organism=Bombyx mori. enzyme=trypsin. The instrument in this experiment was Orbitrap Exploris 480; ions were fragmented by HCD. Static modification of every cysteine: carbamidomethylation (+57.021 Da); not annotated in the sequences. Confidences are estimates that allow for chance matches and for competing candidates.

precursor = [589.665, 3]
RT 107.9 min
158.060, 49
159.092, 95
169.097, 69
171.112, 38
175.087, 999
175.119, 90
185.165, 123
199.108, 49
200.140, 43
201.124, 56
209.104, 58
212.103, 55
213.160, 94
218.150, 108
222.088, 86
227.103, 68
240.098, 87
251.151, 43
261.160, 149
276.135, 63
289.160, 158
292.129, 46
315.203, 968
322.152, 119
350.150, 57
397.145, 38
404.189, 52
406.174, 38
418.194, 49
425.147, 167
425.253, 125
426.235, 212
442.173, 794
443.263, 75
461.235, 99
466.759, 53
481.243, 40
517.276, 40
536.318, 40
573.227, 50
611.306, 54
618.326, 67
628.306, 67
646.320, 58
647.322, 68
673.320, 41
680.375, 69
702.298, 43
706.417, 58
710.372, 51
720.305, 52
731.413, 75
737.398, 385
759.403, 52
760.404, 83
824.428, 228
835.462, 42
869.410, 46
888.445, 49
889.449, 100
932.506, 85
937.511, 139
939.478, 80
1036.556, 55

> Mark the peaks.
175.119	y1
185.165	a2
213.160	b2
536.318	y4
618.326	b5
680.375	y6
731.413	b6
737.398	y7
824.428	y8
937.511	y9

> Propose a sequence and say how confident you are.
VLYQNIVLSGGSTLFR
Confidence in the match: confident

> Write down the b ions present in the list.
b2, b5 and b6.